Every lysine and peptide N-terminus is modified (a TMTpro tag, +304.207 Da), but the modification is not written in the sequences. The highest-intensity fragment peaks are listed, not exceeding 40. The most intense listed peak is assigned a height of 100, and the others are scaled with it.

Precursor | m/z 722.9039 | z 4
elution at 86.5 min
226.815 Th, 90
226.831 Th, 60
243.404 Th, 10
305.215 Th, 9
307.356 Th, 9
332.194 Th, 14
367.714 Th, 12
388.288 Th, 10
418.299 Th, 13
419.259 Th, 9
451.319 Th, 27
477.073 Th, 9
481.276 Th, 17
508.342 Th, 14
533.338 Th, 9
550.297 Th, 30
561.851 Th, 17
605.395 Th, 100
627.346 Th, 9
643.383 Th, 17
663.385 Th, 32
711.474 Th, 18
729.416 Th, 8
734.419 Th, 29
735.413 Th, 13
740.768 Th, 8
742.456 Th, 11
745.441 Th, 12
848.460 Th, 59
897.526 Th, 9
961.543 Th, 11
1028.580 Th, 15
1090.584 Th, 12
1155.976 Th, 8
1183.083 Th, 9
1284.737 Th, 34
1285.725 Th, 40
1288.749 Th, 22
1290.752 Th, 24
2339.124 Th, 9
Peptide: NMLANLEQVNATYGPLLHPGK
Conf.: almost certain
Next best: none close
Formula: C117[13C]14H212N30[15N]4O36S
Error: -0.4 ppm
Bonds covered: 15 of 20
Neutral mass: 2887.586 Da
Residues whose order the peaks leave open: Q8-N10, A11-T12, P15-L17
Peak assignments: 451.319 [y1], 508.342 [y2], 605.395 [y3], 742.456 [y4], 533.338 [y7 2+], 561.851 [y8 2+], 643.383 [y9 2+], 729.416 [y11 2+], 419.259 [b1], 550.297 [b2], 663.385 [b3], 734.419 [b4], 848.460 [b5], 961.543 [b6], 1090.584 [b7], 305.215 [intact tag]

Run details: The protease here was trypsin. Which instrument? Orbitrap Fusion Lumos.